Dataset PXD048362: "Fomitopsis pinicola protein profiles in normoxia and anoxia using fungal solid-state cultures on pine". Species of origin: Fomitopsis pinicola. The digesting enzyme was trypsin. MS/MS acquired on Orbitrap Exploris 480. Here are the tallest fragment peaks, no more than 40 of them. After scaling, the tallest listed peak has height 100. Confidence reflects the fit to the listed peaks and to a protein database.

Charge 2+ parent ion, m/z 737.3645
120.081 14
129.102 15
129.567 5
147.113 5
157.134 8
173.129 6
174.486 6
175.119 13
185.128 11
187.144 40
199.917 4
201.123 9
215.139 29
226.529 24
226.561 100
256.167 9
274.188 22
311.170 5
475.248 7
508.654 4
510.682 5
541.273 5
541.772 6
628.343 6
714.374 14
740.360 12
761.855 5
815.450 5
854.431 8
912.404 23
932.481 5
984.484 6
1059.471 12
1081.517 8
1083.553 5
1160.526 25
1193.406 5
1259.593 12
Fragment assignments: 175.119 y1, 274.188 y2, 740.360 y6, 912.404 y8, 1059.471 y9, 1160.526 y10, 1259.593 y11, 215.139 b2, 187.144 a2, 173.129 VT-28 internal, 201.123 VT internal, 120.081 immonium F
Sequence: TIVTFGDSYTDVR - near certain
Formula: C65H100N16O23; Monoisotopic mass: 1472.7147 Da; Mass error: -0.2 ppm; Bond coverage: 7 of 12; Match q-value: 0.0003; Precursor neutral mass: 1472.714 Da